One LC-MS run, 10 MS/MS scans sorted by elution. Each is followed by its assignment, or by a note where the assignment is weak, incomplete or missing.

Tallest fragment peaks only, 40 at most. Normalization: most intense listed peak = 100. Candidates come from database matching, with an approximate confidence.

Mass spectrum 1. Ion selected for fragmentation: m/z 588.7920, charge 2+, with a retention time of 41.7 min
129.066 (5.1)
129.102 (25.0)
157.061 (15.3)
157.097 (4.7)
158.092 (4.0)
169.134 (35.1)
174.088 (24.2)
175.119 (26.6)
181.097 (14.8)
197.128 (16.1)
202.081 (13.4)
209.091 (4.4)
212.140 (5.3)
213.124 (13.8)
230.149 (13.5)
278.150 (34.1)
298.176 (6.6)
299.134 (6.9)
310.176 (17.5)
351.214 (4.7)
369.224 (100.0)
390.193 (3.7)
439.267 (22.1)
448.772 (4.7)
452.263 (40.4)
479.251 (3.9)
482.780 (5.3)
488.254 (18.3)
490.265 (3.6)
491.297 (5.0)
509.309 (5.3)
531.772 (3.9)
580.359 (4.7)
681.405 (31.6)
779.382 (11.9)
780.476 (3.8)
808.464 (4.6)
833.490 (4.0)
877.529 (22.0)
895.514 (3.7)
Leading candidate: NSPVTKT(ph)PPR (99%)
What each peak is: y1-NH3 (158.092); internal PV-CO (169.134); a2 (174.088); y1 (175.119); internal PV (197.128); b2 (202.081); internal TK-H2O (212.140); internal TK (230.149); internal PVT (298.176); b3 (299.134); y3-H2O (351.214); y3 (369.224); y6^2 (390.193); y8-H3PO4^2 (439.267); y4-H3PO4 (452.263); y8-H2O^2 (479.251); y9-H3PO4^2 (482.780); y8^2 (488.254); y9^2 (531.772); y5-H3PO4 (580.359); y6-H3PO4 (681.405); y6 (779.382); y7-H3PO4 (780.476); y8-H3PO4 (877.529)

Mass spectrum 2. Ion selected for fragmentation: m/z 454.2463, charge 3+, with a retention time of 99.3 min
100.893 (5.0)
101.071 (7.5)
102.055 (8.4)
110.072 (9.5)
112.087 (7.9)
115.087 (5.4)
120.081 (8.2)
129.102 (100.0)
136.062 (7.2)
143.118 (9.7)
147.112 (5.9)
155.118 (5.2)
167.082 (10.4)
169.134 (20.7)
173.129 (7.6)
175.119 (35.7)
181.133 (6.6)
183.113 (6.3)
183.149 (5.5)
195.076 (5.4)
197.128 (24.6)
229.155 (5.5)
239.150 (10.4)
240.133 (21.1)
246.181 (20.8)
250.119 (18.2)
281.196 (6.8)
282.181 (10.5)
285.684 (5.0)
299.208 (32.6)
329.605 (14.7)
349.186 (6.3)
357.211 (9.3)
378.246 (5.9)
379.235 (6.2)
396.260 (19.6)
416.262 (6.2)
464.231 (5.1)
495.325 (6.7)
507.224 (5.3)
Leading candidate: KAVPVES(ph)PVQKV (90%)
What each peak is: imm Q (101.071); imm E (102.055); b2-NH3 (183.113); y2-NH3 (229.155); y2 (246.181); b3-H2O (281.196); b3-NH3 (282.181); y5^2 (285.684); b3 (299.208); y3-NH3 (357.211); b4-H2O (378.246); b4-NH3 (379.235); b4 (396.260); b5 (495.325)

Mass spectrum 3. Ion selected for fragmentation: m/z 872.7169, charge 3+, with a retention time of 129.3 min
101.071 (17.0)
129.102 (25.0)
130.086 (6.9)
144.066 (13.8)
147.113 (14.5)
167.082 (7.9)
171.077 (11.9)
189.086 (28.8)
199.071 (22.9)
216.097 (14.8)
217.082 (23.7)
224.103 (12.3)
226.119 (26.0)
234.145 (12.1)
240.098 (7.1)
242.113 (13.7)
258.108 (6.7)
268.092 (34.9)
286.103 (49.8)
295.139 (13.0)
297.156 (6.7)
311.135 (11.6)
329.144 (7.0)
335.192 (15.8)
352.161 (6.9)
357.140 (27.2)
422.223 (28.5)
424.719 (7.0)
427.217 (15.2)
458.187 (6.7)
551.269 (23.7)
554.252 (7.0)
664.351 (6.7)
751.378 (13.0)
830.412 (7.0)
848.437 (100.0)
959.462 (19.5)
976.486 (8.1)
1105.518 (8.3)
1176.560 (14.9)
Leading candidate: DTSATSQSVNGS(ph)PQAEQPSLESTSK (65%) / DTSATSQS(ph)VNGSPQAEQPSLESTSK (15%) / DTSATS(ph)QSVNGSPQAEQPSLESTSK (5%) / DTS(ph)ATSQSVNGSPQAEQPSLESTSK (5%)
What each peak is, assuming the first: imm Q (101.071); y1-H2O (129.102); y1-NH3 (130.086); y1 (147.113); a2 (189.086); b2-H2O (199.071); internal SQ (216.097); b2 (217.082); internal PQ (226.119); y2 (234.145); internal EQ-H2O (240.098); internal EQ (258.108); b3-H2O (286.103); internal PQA (297.156); internal QAE-H2O (311.135); internal QAE (329.144); y3 (335.192); b4-H2O (357.140); y4 (422.223); y8^2 (424.719); internal PSLE (427.217); b5-H2O (458.187); y5 (551.269); internal PQAEQ (554.252); y6 (664.351); y7 (751.378); y8-H2O (830.412); y8 (848.437); y9-NH3 (959.462); y9 (976.486); y10 (1105.518); y11 (1176.560)

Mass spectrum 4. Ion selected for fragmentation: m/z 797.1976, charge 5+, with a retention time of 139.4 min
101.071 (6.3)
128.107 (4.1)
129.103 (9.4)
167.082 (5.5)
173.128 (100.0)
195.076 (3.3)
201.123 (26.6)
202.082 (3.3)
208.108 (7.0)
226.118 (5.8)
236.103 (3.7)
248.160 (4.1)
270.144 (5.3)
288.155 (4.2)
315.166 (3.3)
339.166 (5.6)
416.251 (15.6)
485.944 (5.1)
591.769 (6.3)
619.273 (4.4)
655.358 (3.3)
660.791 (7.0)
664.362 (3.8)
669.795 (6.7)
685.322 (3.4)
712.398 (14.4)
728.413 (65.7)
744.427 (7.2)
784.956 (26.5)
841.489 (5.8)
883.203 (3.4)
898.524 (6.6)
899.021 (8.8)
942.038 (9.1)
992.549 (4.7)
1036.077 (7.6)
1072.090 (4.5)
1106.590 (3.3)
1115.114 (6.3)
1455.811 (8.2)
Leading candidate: TVSS(ph)PPTS(ph)PRPGSAATVSASTSNIIPPRHQKPAGAPATK (30%) / TVSSPPTS(ph)PRPGS(ph)AATVSASTSNIIPPRHQKPAGAPATK (15%) / TVSS(ph)PPTSPRPGS(ph)AATVSASTSNIIPPRHQKPAGAPATK (10%) / TVSSPPTS(ph)PRPGSAAT(ph)VSASTSNIIPPRHQKPAGAPATK (5%) / other (40%)
What each peak is, assuming the first: imm Q (101.071); y1-H2O (129.103); a2 (173.128); b2 (201.123); internal SN (202.082); internal PAG (226.118); y2 (248.160); b3-H2O (270.144); b3 (288.155); internal SNI (315.166); y4 (416.251); y14^3 (485.944); y8 (712.398); y14^2 (728.413); internal PPRHQK (744.427); y15^2 (784.956); y16^2 (841.489); y17^2 (898.524); y17^2 isotope (899.021); y18^2 (942.038); y19^2 (992.549); y20^2 (1036.077); y22-NH3^2 (1106.590); y22^2 (1115.114); y14 (1455.811)

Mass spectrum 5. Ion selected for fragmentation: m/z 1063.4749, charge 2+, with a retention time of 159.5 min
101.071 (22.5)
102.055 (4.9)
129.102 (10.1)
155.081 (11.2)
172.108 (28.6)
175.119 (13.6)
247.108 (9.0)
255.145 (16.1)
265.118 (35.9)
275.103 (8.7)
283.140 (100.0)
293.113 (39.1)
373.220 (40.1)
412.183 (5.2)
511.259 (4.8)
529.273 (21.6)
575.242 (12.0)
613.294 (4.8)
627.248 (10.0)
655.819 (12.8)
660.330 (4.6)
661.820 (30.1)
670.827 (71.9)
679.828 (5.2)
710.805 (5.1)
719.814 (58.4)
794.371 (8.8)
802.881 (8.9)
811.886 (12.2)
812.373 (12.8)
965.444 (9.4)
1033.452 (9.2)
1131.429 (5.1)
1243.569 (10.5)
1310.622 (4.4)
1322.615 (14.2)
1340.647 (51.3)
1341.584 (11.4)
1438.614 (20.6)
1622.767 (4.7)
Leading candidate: EYIPGQPPLSQSSDSS(ph)PTR (80%) / EYIPGQPPLSQSSDS(ph)SPTR (10%)
What each peak is, assuming the first: imm Q (101.071); a1 (102.055); internal PG (155.081); y1 (175.119); a2 (265.118); b2-H2O (275.103); internal PGQ (283.140); b2 (293.113); y3 (373.220); y5-H3PO4 (529.273); y5 (627.248); y13-H3PO4^2 (670.827); y13-H2O^2 (710.805); y13^2 (719.814); y16-H3PO4^2 (811.886); y10-H3PO4 (1033.452); y10 (1131.429); y13-H3PO4 (1340.647); y13 (1438.614); y16-H3PO4 (1622.767)

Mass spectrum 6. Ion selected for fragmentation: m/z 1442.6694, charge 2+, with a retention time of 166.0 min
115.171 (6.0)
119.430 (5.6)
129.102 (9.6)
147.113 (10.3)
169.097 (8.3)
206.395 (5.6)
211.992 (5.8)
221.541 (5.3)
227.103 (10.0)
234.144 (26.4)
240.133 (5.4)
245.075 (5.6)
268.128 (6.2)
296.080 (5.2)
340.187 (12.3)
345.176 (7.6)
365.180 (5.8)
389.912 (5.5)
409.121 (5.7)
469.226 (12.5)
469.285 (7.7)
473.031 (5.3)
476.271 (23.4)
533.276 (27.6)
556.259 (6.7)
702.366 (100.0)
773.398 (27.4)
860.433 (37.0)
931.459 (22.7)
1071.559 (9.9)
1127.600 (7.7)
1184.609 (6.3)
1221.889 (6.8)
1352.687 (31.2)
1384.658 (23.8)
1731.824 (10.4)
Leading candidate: SEEETS(ph)PLVTHQNPAGPVASAPELESK (60%) / S(ph)EEETSPLVTHQNPAGPVASAPELESK (15%) / SEEET(ph)SPLVTHQNPAGPVASAPELESK (10%)
What each peak is, assuming the first: y1-H2O (129.102); y1 (147.113); internal PA (169.097); internal PE (227.103); y2 (234.144); internal PEL (340.187); y3-H2O (345.176); internal PELE (469.226); y4 (476.271); internal PELES (556.259); y6 (702.366); y7 (773.398); y8 (860.433); y9 (931.459); y21^2 (1071.559); y11 (1127.600); y12 (1184.609); y14 (1352.687)

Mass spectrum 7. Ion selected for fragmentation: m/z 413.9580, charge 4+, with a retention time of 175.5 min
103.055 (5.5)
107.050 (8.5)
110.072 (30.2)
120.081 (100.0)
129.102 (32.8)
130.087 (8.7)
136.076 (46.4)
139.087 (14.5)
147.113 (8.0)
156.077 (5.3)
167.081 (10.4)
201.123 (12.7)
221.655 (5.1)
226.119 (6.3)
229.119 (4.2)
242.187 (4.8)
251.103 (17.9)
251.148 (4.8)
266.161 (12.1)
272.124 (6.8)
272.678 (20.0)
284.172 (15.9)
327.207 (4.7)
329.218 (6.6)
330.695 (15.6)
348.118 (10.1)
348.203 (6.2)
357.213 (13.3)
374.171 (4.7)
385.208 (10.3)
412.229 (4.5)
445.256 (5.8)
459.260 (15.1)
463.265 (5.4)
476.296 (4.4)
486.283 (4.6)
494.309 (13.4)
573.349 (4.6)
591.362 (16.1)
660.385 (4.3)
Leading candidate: LKDLFDYS(ph)PPLHK (99%)
What each peak is: imm H (110.072); imm F (120.081); y1-H2O (129.102); y1-NH3 (130.087); imm Y (136.076); y1 (147.113); internal DL-CO (201.123); internal DL (229.119); b2 (242.187); internal LH (251.148); y2-H2O (266.161); y2 (284.172); a3 (329.218); y6-H3PO4^2 (330.695); internal PLH (348.203); b3 (357.213); y7-H3PO4^2 (412.229); internal PPLH (445.256); y4-H2O (476.296); y4 (494.309); y5 (591.362); y6-H3PO4 (660.385)

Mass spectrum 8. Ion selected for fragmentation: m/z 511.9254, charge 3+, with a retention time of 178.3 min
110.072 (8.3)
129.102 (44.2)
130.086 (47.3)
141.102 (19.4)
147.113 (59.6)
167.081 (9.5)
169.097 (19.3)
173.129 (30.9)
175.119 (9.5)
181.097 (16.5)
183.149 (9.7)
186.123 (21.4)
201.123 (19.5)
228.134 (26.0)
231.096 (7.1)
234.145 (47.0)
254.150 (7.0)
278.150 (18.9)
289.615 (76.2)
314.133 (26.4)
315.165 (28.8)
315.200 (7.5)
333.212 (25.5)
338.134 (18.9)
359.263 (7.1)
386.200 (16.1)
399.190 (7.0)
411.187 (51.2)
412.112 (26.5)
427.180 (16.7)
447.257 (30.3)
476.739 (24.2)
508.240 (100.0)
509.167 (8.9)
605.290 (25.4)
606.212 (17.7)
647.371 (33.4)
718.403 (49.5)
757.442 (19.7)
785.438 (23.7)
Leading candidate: TET(ph)PPPLASLNVSK (95%)
What each peak is: y1-H2O (129.102); y1-NH3 (130.086); y1 (147.113); internal SL-CO (173.129); internal SL (201.123); internal LN (228.134); b2 (231.096); y2 (234.145); b3-H3PO4 (314.133); internal SLN (315.165); y3-H2O (315.200); y3 (333.212); internal ASLN (386.200); b4-H3PO4 (411.187); b3 (412.112); y4 (447.257); b5-H3PO4 (508.240); b4 (509.167); b6-H3PO4 (605.290); b5 (606.212); y6 (647.371); y7 (718.403)

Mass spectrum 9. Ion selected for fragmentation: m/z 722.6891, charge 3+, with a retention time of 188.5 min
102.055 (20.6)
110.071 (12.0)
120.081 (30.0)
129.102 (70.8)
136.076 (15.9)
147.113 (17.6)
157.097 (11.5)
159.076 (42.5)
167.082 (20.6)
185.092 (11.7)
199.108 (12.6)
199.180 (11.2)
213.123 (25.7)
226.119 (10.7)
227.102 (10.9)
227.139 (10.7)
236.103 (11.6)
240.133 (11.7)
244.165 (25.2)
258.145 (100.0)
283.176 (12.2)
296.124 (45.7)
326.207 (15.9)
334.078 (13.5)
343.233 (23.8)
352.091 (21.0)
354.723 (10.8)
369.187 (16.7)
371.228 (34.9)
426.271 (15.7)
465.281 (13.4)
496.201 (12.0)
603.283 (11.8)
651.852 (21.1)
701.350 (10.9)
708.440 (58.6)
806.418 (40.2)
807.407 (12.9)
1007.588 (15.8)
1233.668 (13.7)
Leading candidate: TGVLLPSS(ph)PEAEVPGKLS(ph)PK (70%) / TGVLLPS(ph)SPEAEVPGKLS(ph)PK (25%)
What each peak is, assuming the first: imm E (102.055); y1-H2O (129.102); y1 (147.113); y3-H3PO4^2 (157.097); b2 (159.076); internal PS-H2O (167.082); internal PS (185.092); internal PE-CO (199.108); internal PE (227.102); y2-NH3 (227.139); b3-H2O (240.133); y2 (244.165); b3 (258.145); internal PGK (283.176); internal PSS(ph)-H2O (334.078); a4 (343.233); internal PSS(ph) (352.091); y7-H3PO4^2 (354.723); b4 (371.228); y4-H3PO4 (426.271); y7-H3PO4 (708.440); y7 (806.418); y10-H3PO4 (1007.588)

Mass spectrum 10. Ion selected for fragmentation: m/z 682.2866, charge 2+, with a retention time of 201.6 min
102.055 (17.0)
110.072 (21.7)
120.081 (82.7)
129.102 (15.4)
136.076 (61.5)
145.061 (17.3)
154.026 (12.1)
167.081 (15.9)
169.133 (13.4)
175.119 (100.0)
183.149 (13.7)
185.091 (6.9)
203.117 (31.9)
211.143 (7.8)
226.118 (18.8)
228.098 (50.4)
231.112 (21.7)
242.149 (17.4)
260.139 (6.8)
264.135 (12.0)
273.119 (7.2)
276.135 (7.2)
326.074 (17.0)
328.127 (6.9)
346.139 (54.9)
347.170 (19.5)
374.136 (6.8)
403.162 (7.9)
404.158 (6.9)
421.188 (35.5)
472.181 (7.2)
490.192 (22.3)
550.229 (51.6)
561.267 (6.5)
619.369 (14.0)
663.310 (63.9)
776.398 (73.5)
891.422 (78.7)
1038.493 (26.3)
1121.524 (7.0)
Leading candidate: SGT(ph)FDLLEMDR (98%)
What each peak is: imm E (102.055); imm F (120.081); b2 (145.061); y1 (175.119); b3-H3PO4 (228.098); y2-NH3 (273.119); b3 (326.074); y3-NH3 (404.158); y3 (421.188); b5-H3PO4 (490.192); y4 (550.229); y9-H3PO4^2 (561.267); y5 (663.310); y6 (776.398); y7 (891.422); y8 (1038.493); y9-H3PO4 (1121.524)

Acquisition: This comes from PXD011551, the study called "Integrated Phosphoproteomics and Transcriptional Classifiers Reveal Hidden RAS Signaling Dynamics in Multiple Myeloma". Material from Homo sapiens was analysed. Sample details: health: multiple myeloma; strain: MM.1S; extract: phosphopeptide enrichment (Fe3+-IMAC). Proteolytic enzyme: trypsin. Acquired on Q Exactive Plus with HCD.